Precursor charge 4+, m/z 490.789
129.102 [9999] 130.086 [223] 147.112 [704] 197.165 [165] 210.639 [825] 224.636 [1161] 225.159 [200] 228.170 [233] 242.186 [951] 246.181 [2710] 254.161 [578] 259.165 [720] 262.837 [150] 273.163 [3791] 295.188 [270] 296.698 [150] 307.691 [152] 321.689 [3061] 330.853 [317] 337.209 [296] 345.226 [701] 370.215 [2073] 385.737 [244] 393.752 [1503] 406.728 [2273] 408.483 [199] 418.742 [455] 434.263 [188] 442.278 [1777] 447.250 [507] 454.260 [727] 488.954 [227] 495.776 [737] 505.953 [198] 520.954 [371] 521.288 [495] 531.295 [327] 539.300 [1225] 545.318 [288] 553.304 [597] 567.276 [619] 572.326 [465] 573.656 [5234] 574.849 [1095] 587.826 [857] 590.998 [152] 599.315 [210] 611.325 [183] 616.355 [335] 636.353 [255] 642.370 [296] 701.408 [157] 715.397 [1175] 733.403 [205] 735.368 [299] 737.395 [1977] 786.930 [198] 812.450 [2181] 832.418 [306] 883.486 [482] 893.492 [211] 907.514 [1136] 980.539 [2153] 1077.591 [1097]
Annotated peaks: y1-H2O at 129.102; y1-NH3 at 130.086; y1 at 147.112; b2-NH3 at 225.159; y2-H2O at 228.170; b2 at 242.186; y2 at 246.181; int. PR at 254.161; b7+++ at 262.837; b8+++ at 295.188; b5++ at 296.698; b6++ at 345.226; b7++ at 393.752; y7++ at 406.728; b8++ at 442.278; y10++ at 539.300; int. PRPPP at 545.318; int. PPKED at 567.276; b16+++ at 572.326; y16+++ at 573.656; b11++ at 574.849; y11++ at 587.826; y17+++ at 616.355; y12++ at 636.353; int. PRPPPP at 642.370; y6 at 715.397; y14++ at 733.403; y7 at 812.450; y8 at 883.486; b17++ at 907.514; y9 at 980.539; y10 at 1077.591
Top hit: LKPRPPPPPPAPPKEDVK
Est. probability: 99%
Mods: none | Chemical formula: C92H150N24O23 | Monoisotopic mass: 1959.1306 Da | Intensity explained: 66% | Bonds covered: 13 of 17 | Source protein: Titin (TTN, Q8WZ42) | Protein positions: 11804-11821 | Taxon: Homo sapiens | Precursor neutral mass: 1959.127 Da | Order not fixed by the main ion series: P3-R4, P13-D16

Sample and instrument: Derived from Homo sapiens. The sample: clinical group: histologically normal; time: fetal; material: heart; extract: SDS-PAGE gel protein fractionation; method: gel fractionation, LTQ Orbitrap Velos; fraction: 18. The proteins were cleaved with trypsin. MS/MS fragmentation: HCD.